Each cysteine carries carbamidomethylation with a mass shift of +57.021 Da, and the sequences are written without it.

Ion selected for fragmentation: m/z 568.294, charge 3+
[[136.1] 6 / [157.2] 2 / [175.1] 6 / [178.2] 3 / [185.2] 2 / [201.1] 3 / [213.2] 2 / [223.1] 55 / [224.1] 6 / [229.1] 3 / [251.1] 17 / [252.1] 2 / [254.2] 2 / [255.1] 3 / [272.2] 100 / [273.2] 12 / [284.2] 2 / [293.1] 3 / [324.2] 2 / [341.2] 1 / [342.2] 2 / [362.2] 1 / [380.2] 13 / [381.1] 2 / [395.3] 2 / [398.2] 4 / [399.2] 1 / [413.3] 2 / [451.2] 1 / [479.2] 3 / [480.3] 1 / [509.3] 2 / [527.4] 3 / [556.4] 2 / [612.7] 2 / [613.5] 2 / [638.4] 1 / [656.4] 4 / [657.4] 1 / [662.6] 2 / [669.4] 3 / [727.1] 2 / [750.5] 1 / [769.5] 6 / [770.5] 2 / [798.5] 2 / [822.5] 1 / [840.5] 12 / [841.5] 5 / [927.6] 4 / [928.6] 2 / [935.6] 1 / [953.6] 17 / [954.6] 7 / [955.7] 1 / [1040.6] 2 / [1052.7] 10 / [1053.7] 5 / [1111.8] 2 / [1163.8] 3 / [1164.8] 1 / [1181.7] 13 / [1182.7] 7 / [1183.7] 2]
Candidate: SYEVLAIEEGPKDPR - 0.99
Modified residues: none
Formula: C75H119N19O26
Intensity explained: 56%
Bond coverage: 10 of 14
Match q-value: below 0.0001
Source protein: Uncharacterized protein (TGME49_308860, A0A125YYN9)
What each peak is:
[[136.1] 6 = immonium Y / [157.2] 2 = ? / [175.1] 6 = y1 / [178.2] 3 = ? / [185.2] 2 = ? / [201.1] 3 = ? / [213.2] 2 = ? / [223.1] 55 = a2 / [224.1] 6 = ? / [229.1] 3 = ? / [251.1] 17 = b2 / [252.1] 2 = ? / [254.2] 2 = ? / [255.1] 3 = y2-NH3 / [272.2] 100 = y2 / [273.2] 12 = ? / [284.2] 2 = ? / [293.1] 3 = ? / [324.2] 2 = ? / [341.2] 1 = ? / [342.2] 2 = ? / [362.2] 1 = ? / [380.2] 13 = b3 / [381.1] 2 = b3+i / [395.3] 2 = ? / [398.2] 4 = ? / [399.2] 1 = ? / [413.3] 2 = ? / [451.2] 1 = ? / [479.2] 3 = b4 / [480.3] 1 = ? / [509.3] 2 = ? / [527.4] 3 = ? / [556.4] 2 = y10(2+) / [612.7] 2 = ? / [613.5] 2 = ? / [638.4] 1 = ? / [656.4] 4 = ? / [657.4] 1 = ? / [662.6] 2 = ? / [669.4] 3 = y6 / [727.1] 2 = y13(2+) / [750.5] 1 = ? / [769.5] 6 = ? / [770.5] 2 = ? / [798.5] 2 = y7 / [822.5] 1 = ? / [840.5] 12 = ? / [841.5] 5 = ? / [927.6] 4 = y8 / [928.6] 2 = y8+i / [935.6] 1 = ? / [953.6] 17 = ? / [954.6] 7 = ? / [955.7] 1 = ? / [1040.6] 2 = y9 / [1052.7] 10 = ? / [1053.7] 5 = ? / [1111.8] 2 = ? / [1163.8] 3 = ? / [1164.8] 1 = ? / [1181.7] 13 = ? / [1182.7] 7 = ? / [1183.7] 2 = ?]

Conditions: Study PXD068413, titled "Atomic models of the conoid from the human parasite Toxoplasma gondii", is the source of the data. The sample under study is from Toxoplasma gondii. Proteins were proteolysed with trypsin. Note that the instrument was Orbitrap Eclipse. Fragment m/z values are accurate only to about 0.5.